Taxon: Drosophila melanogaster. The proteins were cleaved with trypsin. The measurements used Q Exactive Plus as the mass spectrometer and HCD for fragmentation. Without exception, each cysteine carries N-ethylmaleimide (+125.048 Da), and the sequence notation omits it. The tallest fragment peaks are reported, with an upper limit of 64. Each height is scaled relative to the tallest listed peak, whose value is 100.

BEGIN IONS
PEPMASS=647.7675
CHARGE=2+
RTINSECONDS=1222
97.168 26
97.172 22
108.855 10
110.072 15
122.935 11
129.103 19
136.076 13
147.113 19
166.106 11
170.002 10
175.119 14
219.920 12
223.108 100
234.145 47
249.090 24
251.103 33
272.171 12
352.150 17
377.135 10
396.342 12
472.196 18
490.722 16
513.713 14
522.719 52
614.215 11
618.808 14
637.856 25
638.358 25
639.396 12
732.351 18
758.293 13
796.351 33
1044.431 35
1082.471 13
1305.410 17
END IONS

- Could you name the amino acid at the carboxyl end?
  Residue: lysine (K).

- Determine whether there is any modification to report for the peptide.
  Yes, it is modified: oxidation on M4 and oxidation on M5.

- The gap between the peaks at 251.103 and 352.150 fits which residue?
  A difference of 101.047 is observed; it matches threonine (T), residue mass 101.048.

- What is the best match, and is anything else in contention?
  SYTM[Oxidation]M[Oxidation]GTQESK
Conf.: 99%

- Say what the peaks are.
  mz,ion
147.113,y1
234.145,y2
796.351,y7
472.196,y8++
1044.431,y9
522.719,y9++
251.103,b2
352.150,b3
129.103,y1-H2O
732.351,y7-CH4SO
490.722,y9-CH4SO++
513.713,y9-H2O++
223.108,a2
249.090,int(TM[Oxidation])
136.076,Y immonium